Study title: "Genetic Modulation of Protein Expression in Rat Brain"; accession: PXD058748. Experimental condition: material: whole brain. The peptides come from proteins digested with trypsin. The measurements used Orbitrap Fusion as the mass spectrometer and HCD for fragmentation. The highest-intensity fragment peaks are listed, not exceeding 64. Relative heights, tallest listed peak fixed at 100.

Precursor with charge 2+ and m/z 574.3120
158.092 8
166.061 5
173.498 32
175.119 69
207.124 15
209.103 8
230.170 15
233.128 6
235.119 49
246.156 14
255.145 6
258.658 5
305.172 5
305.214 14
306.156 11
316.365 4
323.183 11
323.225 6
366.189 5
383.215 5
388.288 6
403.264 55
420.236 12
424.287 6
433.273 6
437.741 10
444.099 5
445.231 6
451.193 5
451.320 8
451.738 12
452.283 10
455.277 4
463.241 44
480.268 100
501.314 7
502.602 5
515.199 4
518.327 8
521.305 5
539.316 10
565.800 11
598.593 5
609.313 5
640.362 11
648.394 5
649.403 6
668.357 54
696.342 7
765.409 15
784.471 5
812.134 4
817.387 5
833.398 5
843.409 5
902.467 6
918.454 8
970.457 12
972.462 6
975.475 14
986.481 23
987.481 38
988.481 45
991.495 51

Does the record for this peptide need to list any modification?
Yes, specifically a TMTpro tag on the N-terminus.

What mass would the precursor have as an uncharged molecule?
Take the m/z, subtract 1.00728, multiply what remains by 2, and you get 1146.609 Da.

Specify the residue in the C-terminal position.
Arginine (R).

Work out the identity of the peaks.
175.119 -> y1 | 246.156 -> y2 | 383.215 -> y3 | 480.268 -> y4 | 609.313 -> y5 | 696.342 -> y6 | 452.283 -> b1 | 539.316 -> b2 | 668.357 -> b3 | 765.409 -> b4 | 902.467 -> b5 | 451.738 -> b5 2+ | 158.092 -> y1-NH3 | 366.189 -> y3-NH3 | 463.241 -> y4-NH3 | 521.305 -> b2-H2O | 424.287 -> a1 | 640.362 -> a3 | 565.800 -> prec-NH3 2+ | 207.124 -> int(PH-CO) | 209.103 -> int(HA) | 235.119 -> int(PH) | 306.156 -> int(PHA) | 451.193 -> int(SEPH) | 305.214 -> tag ion

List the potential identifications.
#1 (tmtpro)-FSEPHAR - confident, 99%

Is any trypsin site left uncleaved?
No missed sites.

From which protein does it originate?
cAMP-dependent protein kinase catalytic subunit alpha (Prkaca, P27791), residues 139 to 145; it is shared, with other genes numbering 1.

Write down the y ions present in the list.
y1, y2, y3, y4, y5 and y6.

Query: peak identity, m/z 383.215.
The peak at m/z 383.215 belongs to y3, i.e. the last 3 residues (HAR), charge 1+.